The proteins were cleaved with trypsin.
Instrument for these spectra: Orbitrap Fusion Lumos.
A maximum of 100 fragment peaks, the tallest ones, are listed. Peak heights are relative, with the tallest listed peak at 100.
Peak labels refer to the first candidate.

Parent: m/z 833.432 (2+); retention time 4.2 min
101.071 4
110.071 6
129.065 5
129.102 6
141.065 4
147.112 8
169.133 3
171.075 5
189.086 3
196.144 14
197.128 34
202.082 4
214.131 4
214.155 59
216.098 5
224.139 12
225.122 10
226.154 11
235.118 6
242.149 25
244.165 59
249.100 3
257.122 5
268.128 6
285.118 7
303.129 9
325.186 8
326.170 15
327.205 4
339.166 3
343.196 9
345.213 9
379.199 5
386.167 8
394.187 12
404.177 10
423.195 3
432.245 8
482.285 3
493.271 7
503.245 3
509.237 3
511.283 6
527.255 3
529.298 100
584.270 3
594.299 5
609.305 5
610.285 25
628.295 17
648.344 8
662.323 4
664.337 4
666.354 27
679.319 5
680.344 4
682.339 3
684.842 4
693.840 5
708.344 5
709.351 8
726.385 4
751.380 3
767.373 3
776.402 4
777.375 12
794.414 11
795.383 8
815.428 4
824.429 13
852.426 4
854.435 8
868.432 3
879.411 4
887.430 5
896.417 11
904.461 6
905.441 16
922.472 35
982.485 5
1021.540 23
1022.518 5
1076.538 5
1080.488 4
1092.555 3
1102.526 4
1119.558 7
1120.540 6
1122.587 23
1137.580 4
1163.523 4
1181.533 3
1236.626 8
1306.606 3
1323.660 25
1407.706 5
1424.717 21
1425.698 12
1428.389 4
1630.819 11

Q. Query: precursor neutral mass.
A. The expression (m/z − 1.00728) × 2 evaluates to 1664.849 Da.

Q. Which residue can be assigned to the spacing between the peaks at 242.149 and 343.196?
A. Here the gap is 101.047, a match for threonine (T) with its residue mass of 101.048.

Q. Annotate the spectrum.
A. 529.298 = y5+, 244.165 = y2+, 214.155 = a2+, 922.472 = y8+, 666.354 = y6+, 242.149 = b2+, 1323.660 = y12+, 1122.587 = y10+, 1021.540 = y9+, 1424.717 = y13+, 628.295 = b6-NH3+, 905.441 = y8-NH3+, 326.170 = b3-NH3+, 824.429 = precursor-H2O++, 224.139 = b2-H2O+, 226.154 = y2-H2O+, 794.414 = y7+, 225.122 = b2-NH3+, 404.177 = int. TSNT, 343.196 = b3+, 303.129 = int. TSN, 345.213 = y3+, 432.245 = y4+, 1236.626 = y11+, 325.186 = b3-H2O+, 854.435 = b8-H2O+, 147.112 = y1+, 648.344 = y6-H2O+, 1119.558 = b10-H2O+, 285.118 = int. TSN-H2O, 129.102 = y1-H2O+, 235.118 = int. HP, 110.071 = imm. H, 904.461 = y8-H2O+, 1120.540 = b10-NH3+, 171.075 = int. TS-H2O, 982.485 = b9-H2O+, 216.098 = int. NT, 609.305 = b11-NH3++, 257.122 = int. QQ, 327.205 = y3-H2O+, 101.071 = a1+, 726.385 = b7-H2O+, 202.082 = int. SN, 776.402 = y7-H2O+, 751.380 = b14-H2O++, 423.195 = int. HPST, 189.086 = int. TS

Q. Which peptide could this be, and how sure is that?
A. {"QLTSNTVQQHPSTPK": "99%"}